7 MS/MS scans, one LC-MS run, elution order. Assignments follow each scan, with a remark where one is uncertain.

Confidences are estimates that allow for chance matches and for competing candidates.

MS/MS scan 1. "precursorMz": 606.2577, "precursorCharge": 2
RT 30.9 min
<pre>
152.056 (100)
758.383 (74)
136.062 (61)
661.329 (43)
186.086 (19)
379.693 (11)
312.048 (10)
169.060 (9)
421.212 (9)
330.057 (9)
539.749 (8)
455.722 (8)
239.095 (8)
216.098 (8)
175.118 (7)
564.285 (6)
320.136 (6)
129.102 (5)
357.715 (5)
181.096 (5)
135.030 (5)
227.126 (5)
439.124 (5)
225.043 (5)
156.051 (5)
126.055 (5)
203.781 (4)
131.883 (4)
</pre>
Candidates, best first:
#1 ANST[+79.9663]PPPYER, good, 90%
#2 ANS[+79.9663]TPPPYER, speculative, 10%
Peaks accounted for for the leading candidate: b2-NH3 at 169.060; y1 at 175.118; b2 at 186.086; y6++ at 379.693; y7-H3PO4++ at 421.212; y4 at 564.285; y5 at 661.329; y6 at 758.383

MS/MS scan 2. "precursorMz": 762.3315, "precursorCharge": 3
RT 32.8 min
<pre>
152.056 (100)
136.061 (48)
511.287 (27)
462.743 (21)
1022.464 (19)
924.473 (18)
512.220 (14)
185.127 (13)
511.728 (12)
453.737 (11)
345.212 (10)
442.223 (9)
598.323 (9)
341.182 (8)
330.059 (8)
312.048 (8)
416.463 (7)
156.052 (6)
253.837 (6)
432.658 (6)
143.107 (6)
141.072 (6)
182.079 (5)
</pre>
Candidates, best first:
#1 LASSPSTSDGGTDSPGTASPS[+79.9663]PTK, fair, 75%
#2 LASSPSTSDGGTDSPGTAS[+79.9663]PSPTK, speculative, 10%
Peaks accounted for for the leading candidate: b2 at 185.127; b4-H2O at 341.182; y3 at 345.212; y10-H3PO4++ at 462.743; y5-H3PO4 at 511.287; y10++ at 511.728; y4 at 512.220; y6-H3PO4 at 598.323; y10-H3PO4 at 924.473; y10 at 1022.464

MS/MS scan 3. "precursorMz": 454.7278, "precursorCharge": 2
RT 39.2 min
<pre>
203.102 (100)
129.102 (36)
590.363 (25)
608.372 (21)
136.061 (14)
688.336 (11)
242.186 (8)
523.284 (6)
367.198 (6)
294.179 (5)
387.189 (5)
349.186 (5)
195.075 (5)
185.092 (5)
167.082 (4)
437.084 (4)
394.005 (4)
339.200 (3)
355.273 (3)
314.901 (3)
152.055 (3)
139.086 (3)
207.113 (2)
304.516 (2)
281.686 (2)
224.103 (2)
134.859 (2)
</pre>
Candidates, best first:
#1 LKLS[+79.9663]PSPS, firm, 99%
Peaks accounted for: y2-H2O at 185.092; y2 at 203.102; b2 at 242.186; b3 at 355.273; y4 at 387.189; b6-H3PO4 at 608.372; b6-H2O at 688.336

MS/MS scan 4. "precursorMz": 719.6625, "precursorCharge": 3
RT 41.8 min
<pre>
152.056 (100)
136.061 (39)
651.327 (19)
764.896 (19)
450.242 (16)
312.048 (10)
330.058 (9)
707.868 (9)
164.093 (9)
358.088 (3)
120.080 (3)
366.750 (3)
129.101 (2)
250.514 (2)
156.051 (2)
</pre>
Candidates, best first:
#1 S[+79.9663]TSC[+57.0215]INLSVTDAGGSAQRPR, speculative, 25%
#2 STS[+79.9663]C[+57.0215]INLSVTDAGGSAQRPR, speculative, 20%
#3 ST[+79.9663]SC[+57.0215]INLSVTDAGGSAQRPR, speculative, 10%
#4 anything else, tentative, 45%
Peaks accounted for for the leading candidate: y9++ at 450.242; y13++ at 651.327; y14++ at 707.868; y15++ at 764.896

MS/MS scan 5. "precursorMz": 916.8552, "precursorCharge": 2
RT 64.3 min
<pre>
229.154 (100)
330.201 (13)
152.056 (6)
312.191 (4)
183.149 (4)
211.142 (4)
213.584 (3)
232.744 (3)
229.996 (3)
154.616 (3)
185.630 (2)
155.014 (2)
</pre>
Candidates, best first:
#1 ASGDY[+79.9663]DNDC[+57.0215]TNPITPL, speculative, 20%
#2 ASGDYDNDC[+57.0215]T[+79.9663]NPITPL, speculative, 15%
#3 AS[+79.9663]GDYDNDC[+57.0215]TNPITPL, speculative, 15%
#4 ASGDYDNDC[+57.0215]TNPIT[+79.9663]PL, speculative, 10%
#5 anything else, tentative, 40%
Peaks accounted for for the leading candidate: y2-H2O at 211.142; y2 at 229.154; y3-H2O at 312.191; y3 at 330.201

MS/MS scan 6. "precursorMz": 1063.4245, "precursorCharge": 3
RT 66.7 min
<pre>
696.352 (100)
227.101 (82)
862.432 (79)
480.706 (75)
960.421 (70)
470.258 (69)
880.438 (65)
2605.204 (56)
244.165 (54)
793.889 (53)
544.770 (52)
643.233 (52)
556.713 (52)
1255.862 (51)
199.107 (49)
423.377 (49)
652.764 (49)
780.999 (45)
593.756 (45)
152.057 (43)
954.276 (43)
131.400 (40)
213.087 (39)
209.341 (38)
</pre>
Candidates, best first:
#1 GMPTFPWDEDPEEDGSPDPEPS[+79.9663]PEPEPK, tentative, 60%
#2 anything else, tentative, 40%
Peaks accounted for: int(PT) at 199.107; int(DP) at 213.087; int(PE) at 227.101; y2 at 244.165; y4 at 470.258; y8++ at 480.706; y10-H3PO4++ at 544.770; y10++ at 593.756; int(PWDED) at 643.233; y6 at 696.352; y8-H3PO4 at 862.432; y8 at 960.421

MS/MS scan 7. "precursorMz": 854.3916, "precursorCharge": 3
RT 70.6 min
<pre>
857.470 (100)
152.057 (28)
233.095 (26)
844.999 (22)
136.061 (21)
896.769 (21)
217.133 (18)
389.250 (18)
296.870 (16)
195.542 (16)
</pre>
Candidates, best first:
#1 TMLAGYT[+79.9663]PFANGPSDTPEEILTR, speculative, 25%
#2 TMLAGYTPFANGPSDT[+79.9663]PEEILTR, speculative, 15%
#3 TMLAGYTPFANGPS[+79.9663]DTPEEILTR, speculative, 15%
#4 TMLAGY[+79.9663]TPFANGPSDTPEEILTR, speculative, 5%
#5 anything else, tentative, 40%
Peaks accounted for for the leading candidate: b2 at 233.095; y3 at 389.250; y7 at 857.470

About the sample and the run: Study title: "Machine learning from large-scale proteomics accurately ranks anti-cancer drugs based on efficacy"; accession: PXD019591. Sample species: Homo sapiens. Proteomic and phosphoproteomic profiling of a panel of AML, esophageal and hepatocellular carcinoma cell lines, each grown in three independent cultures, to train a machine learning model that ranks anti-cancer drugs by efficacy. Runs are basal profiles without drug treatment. Sample details: material: cancer cell line. The peptides result from digestion with trypsin. The instrument was Q Exactive Plus.